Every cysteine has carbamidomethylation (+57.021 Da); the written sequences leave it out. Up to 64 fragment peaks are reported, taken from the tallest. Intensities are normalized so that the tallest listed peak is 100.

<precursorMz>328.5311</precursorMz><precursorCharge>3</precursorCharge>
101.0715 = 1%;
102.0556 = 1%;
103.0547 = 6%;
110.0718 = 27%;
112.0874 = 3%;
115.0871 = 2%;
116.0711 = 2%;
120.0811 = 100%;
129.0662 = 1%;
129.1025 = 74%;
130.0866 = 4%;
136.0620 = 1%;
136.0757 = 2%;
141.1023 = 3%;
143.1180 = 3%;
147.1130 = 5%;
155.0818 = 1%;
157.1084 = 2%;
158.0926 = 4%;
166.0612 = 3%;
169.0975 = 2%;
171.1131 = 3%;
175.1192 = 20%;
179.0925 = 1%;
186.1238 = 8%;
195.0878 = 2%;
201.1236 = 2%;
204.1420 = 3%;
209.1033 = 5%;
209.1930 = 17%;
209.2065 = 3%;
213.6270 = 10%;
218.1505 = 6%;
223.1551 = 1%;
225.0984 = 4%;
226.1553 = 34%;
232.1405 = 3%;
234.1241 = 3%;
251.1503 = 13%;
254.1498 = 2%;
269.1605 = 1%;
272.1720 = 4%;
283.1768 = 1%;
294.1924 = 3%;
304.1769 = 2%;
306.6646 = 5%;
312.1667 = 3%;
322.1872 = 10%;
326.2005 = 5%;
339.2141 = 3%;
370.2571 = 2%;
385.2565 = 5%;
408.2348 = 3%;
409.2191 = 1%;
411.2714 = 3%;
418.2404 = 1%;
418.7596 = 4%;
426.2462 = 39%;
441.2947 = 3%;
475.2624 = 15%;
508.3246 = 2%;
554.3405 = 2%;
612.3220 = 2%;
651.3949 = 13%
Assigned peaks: 175.1192 is y1 +R; 232.1405 is y2 +G; 426.2462 is y4 +PP; 213.6270 is y4^2; 554.3405 is y5 +K; 651.3949 is y6 +P; 326.2005 is y6^2; 418.7596 is y8^2 +GK; 157.1084 is y1-H2O; 158.0926 is y1-NH3; 312.1667 is y3-NH3; 408.2348 is y4-H2O; 409.2191 is y4-NH3; 269.1605 is y5-NH3^2; 283.1768 is int. GKP; 411.2714 is int. GKPK; 112.0874 is Imm-R-NH3; 120.0811 is Imm-F
Sequence: FGKPKPPGR
Confidence: 0.99
Lower-ranked matches: none found
Modifications: none; Molecular formula: C46H74N14O10; Mass error: +0.2 ppm; Intensity explained: 42%; Cleavages seen: 6 of 8; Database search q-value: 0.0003

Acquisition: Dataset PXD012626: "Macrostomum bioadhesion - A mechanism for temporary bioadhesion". Biological source: Macrostomum lignano. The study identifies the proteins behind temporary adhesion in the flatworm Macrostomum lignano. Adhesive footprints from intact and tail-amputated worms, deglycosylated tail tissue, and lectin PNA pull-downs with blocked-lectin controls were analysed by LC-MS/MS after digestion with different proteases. Experimental condition: strain: DV1; material: tail tissue; extract: deglycosylated. Protease: trypsin. Acquisition: HCD on Q Exactive.